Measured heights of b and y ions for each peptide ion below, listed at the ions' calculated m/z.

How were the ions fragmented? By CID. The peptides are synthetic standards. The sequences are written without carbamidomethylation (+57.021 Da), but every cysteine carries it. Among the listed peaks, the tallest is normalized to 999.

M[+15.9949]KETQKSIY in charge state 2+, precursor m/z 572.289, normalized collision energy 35
182.08 = 90 [y1+]
276.14 = 50 [b2+]
295.17 = 50 [y2+]
370.20 = 30 [y6++]
382.20 = 40 [y3+]
405.18 = 70 [b3+]
425.21 = 70 [b7++]
481.75 = 999 [b8++]
498.77 = 30 [y8++]
506.23 = 50 [b4+]
510.29 = 70 [y4+]
634.29 = 90 [b5+]
638.35 = 20 [y5+]
739.40 = 100 [y6+]
762.38 = 160 [b6+]
849.41 = 40 [b7+]
868.44 = 110 [y7+]
962.50 = 70 [b8+]

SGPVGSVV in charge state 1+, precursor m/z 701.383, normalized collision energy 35
341.18 = 133 [b4+]
398.20 = 178 [b5+]
485.24 = 200 [b6+]
557.33 = 377 [y6+]
584.30 = 999 [b7+]

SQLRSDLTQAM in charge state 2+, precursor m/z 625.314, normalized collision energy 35
216.10 = 10 [b2+]
221.10 = 60 [y2+]
349.15 = 40 [y3+]
450.20 = 110 [y4+]
451.24 = 30 [b8++]
485.28 = 60 [b4+]
515.27 = 230 [b9++]
550.79 = 999 [b10++]
563.29 = 20 [y5+]
572.32 = 20 [b5+]
687.34 = 30 [b6+]
765.34 = 20 [y7+]
800.43 = 230 [b7+]
901.47 = 170 [b8+]
921.45 = 20 [y8+]
1029.53 = 250 [b9+]
1034.53 = 30 [y9+]
1100.57 = 50 [b10+]

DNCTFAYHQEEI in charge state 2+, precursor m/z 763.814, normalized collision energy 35
261.14 = 20 [y2+]
390.11 = 60 [b3+]
491.16 = 30 [b4+]
518.25 = 30 [y4+]
569.26 = 10 [y9++]
633.75 = 90 [b10++]
638.22 = 80 [b5+]
649.28 = 310 [y10++]
655.30 = 390 [y5+]
698.27 = 999 [b11++]
706.30 = 70 [y11++]
709.26 = 250 [b6+]
818.37 = 240 [y6+]
872.32 = 170 [b7+]
889.41 = 330 [y7+]
1009.38 = 70 [b8+]
1036.47 = 220 [y8+]
1137.44 = 200 [b9+]
1266.48 = 280 [b10+]
1297.55 = 50 [y10+]
1395.53 = 30 [b11+]

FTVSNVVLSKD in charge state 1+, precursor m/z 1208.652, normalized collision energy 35
348.19 = 40 [b3+]
349.17 = 67 [y3+]
462.26 = 203 [y4+]
549.27 = 54 [b5+]
561.32 = 891 [y5+]
648.34 = 459 [b6+]
660.39 = 391 [y6+]
747.40 = 500 [b7+]
774.44 = 216 [y7+]
860.49 = 837 [b8+]
861.47 = 675 [y8+]
947.52 = 688 [b9+]
960.54 = 446 [y9+]
1061.58 = 149 [y10+]
1075.61 = 999 [b10+]

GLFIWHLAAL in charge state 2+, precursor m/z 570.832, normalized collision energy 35
171.11 = 10 [b2+]
203.14 = 250 [y2+]
274.18 = 20 [y3+]
318.18 = 190 [b3+]
387.26 = 80 [y4+]
412.24 = 30 [y7++]
431.27 = 130 [b4+]
434.25 = 10 [b7++]
469.77 = 100 [b8++]
485.78 = 400 [y8++]
505.28 = 619 [b9++]
524.32 = 120 [y5+]
542.32 = 60 [y9++]
617.34 = 80 [b5+]
710.40 = 480 [y6+]
754.40 = 130 [b6+]
823.48 = 270 [y7+]
867.49 = 60 [b7+]
938.52 = 999 [b8+]
970.55 = 180 [y8+]
1009.56 = 490 [b9+]

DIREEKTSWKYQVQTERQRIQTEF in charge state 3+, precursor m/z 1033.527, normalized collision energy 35
539.29 = 333 [y8++]
946.98 = 999 [b15++]
1114.07 = 167 [y17++]
1164.59 = 333 [y18++]
1228.64 = 666 [y19++]
1357.68 = 500 [y21++]

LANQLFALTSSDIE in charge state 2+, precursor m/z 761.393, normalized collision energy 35
261.14 = 34 [y2+]
427.23 = 34 [b4+]
463.20 = 34 [y4+]
540.31 = 203 [b5+]
550.24 = 220 [y5+]
651.28 = 999 [y6+]
687.38 = 610 [b6+]
835.40 = 677 [y8+]
871.50 = 762 [b8+]
972.55 = 305 [b9+]
982.47 = 322 [y9+]
1059.58 = 51 [b10+]
1095.56 = 34 [y10+]
1146.62 = 34 [b11+]
1261.64 = 203 [b12+]
1374.73 = 85 [b13+]

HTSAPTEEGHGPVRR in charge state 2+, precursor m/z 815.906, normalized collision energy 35
239.11 = 70 [b2+]
326.15 = 20 [b3+]
389.73 = 50 [y7++]
397.18 = 80 [b4+]
454.25 = 40 [y8++]
455.70 = 20 [b9++]
494.24 = 10 [b5+]
524.23 = 40 [b10++]
527.34 = 50 [y4+]
569.29 = 10 [y10++]
584.36 = 90 [y5+]
595.28 = 20 [b6+]
617.82 = 180 [y11++]
650.80 = 20 [b13++]
653.34 = 180 [y12++]
696.85 = 290 [y13++]
721.42 = 130 [y6+]
724.33 = 330 [b7+]
728.85 = 150 [b14++]
747.38 = 340 [y14++]
778.44 = 999 [y7+]
853.37 = 500 [b8+]
907.49 = 380 [y8+]
910.39 = 60 [b9+]
1036.53 = 40 [y9+]
1047.45 = 100 [b10+]
1104.47 = 60 [b11+]
1234.63 = 80 [y11+]
1300.59 = 40 [b13+]
1305.67 = 30 [y12+]
1392.70 = 50 [y13+]
1456.69 = 320 [b14+]

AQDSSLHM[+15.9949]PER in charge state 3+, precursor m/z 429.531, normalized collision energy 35
200.10 = 90 [b2+]
315.13 = 20 [b3+]
343.16 = 10 [y5++]
399.70 = 50 [y6++]
401.21 = 20 [y3+]
402.16 = 40 [b4+]
443.22 = 20 [y7++]
486.73 = 110 [y8++]
544.25 = 999 [y9++]
548.25 = 20 [y4+]
608.27 = 10 [y10++]

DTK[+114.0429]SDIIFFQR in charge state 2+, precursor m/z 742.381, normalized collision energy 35
303.18 = 120 [y2+]
450.25 = 440 [y3+]
459.22 = 240 [b3+]
517.76 = 10 [b8++]
546.25 = 80 [b4+]
597.31 = 999 [y4+]
634.34 = 380 [y9++]
661.28 = 90 [b5+]
684.87 = 150 [y10++]
710.40 = 549 [y5+]
774.36 = 180 [b6+]
823.48 = 220 [y6+]
887.45 = 360 [b7+]
938.51 = 310 [y7+]
1025.54 = 639 [y8+]
1034.52 = 190 [b8+]
1181.58 = 80 [b9+]
1267.68 = 10 [y9+]
1309.64 = 50 [b10+]

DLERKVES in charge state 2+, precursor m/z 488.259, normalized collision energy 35
229.12 = 190 [b2+]
235.09 = 50 [y2+]
309.68 = 90 [y5++]
334.16 = 20 [y3+]
358.16 = 50 [b3+]
371.22 = 130 [b6++]
374.20 = 130 [y6++]
430.75 = 999 [y7++]
435.74 = 699 [b7++]
462.26 = 50 [y4+]
514.26 = 70 [b4+]
618.36 = 170 [y5+]
642.36 = 350 [b5+]
741.43 = 320 [b6+]
747.40 = 110 [y6+]
870.47 = 20 [b7+]